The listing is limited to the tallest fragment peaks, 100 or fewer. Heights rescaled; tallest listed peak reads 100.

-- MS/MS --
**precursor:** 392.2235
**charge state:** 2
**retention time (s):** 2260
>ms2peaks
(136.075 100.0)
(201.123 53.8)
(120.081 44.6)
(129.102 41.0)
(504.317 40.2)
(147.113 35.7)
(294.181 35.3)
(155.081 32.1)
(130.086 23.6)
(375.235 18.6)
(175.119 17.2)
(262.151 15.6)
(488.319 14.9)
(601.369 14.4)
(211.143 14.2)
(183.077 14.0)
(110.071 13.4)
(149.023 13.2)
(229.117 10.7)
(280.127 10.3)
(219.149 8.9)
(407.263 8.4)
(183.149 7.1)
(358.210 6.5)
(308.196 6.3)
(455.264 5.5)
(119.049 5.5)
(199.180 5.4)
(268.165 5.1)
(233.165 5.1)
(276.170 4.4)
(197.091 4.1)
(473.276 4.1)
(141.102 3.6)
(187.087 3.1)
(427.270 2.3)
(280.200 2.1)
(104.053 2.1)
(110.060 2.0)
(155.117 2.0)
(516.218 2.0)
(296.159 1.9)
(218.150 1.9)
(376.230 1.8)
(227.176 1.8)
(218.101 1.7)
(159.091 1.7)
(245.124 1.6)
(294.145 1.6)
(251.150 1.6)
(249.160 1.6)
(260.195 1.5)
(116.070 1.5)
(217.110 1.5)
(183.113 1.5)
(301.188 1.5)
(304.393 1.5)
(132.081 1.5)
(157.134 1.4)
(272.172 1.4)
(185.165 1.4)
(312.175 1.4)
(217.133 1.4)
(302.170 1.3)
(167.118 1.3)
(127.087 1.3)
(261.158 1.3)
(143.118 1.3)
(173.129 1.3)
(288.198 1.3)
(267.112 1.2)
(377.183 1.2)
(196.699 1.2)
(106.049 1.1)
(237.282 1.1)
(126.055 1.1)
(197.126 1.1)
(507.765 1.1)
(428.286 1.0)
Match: (-17.03)-QAPPLFK [near certain]
Explained intensity: 46%; Cleavages seen: 5 of 6; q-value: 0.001; Order not fixed by the main ion series: Q1-A2
Peak assignments: 147.113 y1, 294.181 y2, 407.263 y3, 504.317 y4, 601.369 y5, 301.188 y5++, 183.077 b2, 280.127 b3, 377.183 b4, 129.102 y1-H2O, 130.086 y1-NH3, 276.170 y2-H2O, 155.081 a2, 308.196 int(PPL), 358.210 int(PLF), 455.264 int(PPLF), 120.081 immonium F

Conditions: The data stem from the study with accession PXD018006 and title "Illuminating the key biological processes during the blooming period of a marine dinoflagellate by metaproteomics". This one is from Prorocentrum donghaiense. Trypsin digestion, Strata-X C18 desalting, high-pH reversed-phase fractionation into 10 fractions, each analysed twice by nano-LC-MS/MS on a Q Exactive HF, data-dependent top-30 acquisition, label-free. Sample details: material: cells (field phytoplankton); setting: coastal sea, dinoflagellate bloom area; extract: tryptic peptides, high-pH reversed-phase fraction. enzyme=trypsin. The peptide ions were fragmented by HCD; the mass spectrometer was Q Exactive HF.